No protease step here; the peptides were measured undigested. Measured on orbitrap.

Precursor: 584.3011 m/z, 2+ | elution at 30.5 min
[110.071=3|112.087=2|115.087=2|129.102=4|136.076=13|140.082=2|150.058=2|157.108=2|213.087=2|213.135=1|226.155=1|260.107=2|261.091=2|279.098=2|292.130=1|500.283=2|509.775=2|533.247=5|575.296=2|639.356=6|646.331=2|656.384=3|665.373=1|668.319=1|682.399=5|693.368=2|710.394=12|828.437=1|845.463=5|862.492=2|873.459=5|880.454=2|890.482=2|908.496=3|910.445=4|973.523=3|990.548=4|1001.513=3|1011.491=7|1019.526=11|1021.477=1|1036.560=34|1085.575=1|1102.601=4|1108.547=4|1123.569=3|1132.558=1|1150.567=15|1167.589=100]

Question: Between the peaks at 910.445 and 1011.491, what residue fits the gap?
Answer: A residue mass of 101.048, that of threonine (T), matches the observed gap of 101.046.

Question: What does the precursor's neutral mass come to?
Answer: The expression (m/z − 1.00728) × 2 evaluates to 1166.588 Da.

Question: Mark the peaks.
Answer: 150.058 -> y(1) | 668.319 -> y(5) | 910.445 -> y(7) | 1011.491 -> y(8) | 500.283 -> b(4) | 656.384 -> b(5) | 890.482 -> b(7) | 509.775 -> b(8)^2 | 260.107 -> y(2)-18 | 261.091 -> y(2)-17 | 639.356 -> b(5)-17 | 710.394 -> b(6)-17 | 873.459 -> b(7)-17 | 1001.513 -> b(8)-17 | 862.492 -> a(7) | 575.296 -> precursor-18^2 | 1167.589 -> precursor | 112.087 -> imm R-17 | 136.076 -> imm Y

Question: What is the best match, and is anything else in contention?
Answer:
1) RTLERAYQM	secure

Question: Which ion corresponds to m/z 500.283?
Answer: Ion b(4) is the peak at m/z 500.283: the first 4 residues (RTLE), charge 1+.